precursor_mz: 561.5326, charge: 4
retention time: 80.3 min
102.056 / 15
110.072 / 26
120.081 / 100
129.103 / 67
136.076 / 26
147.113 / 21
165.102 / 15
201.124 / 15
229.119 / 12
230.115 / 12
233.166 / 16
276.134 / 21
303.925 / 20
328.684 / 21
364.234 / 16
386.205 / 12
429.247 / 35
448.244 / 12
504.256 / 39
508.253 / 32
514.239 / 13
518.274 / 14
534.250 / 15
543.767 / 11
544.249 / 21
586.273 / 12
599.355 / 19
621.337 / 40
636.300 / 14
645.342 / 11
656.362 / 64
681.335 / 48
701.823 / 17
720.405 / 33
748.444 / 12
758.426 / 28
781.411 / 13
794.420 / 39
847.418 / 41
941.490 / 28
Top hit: LKTQPTDEEM(+15.99)LFIYSHFK
Match probability: 90%
Close rivals: none
Theoretical neutral mass: 2242.0980 Da; Precursor error: +1.5 ppm; Backbone bonds with an ion: 5 of 17; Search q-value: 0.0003
Identified fragments: 120.081 [F immonium], 129.103 [y1-H2O], 681.335 [y5], 794.420 [y6], 941.490 [y7], 136.076 [Y immonium], 110.072 [H immonium], 147.113 [y1], 102.056 [E immonium], 518.274 [y4], 586.273 [b10-H2O 2+]

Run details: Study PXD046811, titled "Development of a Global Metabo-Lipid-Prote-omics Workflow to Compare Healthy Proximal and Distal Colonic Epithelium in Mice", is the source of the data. Taxon: Mus musculus. Sample conditions: genotype: wild type; health: healthy. Digestion was done with trypsin. Instrument = Q Exactive HF-X; fragmentation = HCD.